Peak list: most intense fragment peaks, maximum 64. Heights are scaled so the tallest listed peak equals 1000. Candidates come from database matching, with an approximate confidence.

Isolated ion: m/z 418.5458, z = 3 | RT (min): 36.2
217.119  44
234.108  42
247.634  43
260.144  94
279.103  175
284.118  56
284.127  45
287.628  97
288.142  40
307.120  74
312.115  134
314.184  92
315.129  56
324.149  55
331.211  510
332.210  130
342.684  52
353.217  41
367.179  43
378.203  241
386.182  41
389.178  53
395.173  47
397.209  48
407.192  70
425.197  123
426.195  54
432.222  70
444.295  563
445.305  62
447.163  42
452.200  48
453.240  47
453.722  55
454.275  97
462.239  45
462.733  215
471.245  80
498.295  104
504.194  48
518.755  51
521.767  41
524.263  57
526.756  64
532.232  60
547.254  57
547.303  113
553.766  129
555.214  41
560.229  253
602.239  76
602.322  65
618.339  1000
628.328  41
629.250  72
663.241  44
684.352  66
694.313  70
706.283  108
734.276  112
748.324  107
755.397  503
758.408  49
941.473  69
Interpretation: NPTWHC[Propionamide]IVGR (prob. 99%)
Mods: propionamide on C6 | Theoretical neutral mass: 1252.6135 Da | Precursor mass error: +1.6 ppm | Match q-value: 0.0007
Fragment assignments: 284.12 internal-HC[Propionamide]-CO, 312.12 internal-HC[Propionamide], 314.18 y3-NH3, 331.21 y3, 378.20 y6²⁺, 425.20 internal-TWH, 444.30 y4, 462.73 y7-NH3²⁺, 471.25 y7²⁺, 521.77 y8²⁺, 524.26 internal-HC[Propionamide]IV, 618.34 y5, 755.40 y6, 941.47 y7

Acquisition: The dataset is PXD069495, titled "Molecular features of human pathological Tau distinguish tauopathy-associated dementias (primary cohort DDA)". The sample under study is from Homo sapiens. Sample details: material: cerebral cortex; clinical group: Alzheimer disease; extract: sarkosyl-insoluble fraction. The digestion used trypsin. Spectrometer: timsTOF Pro.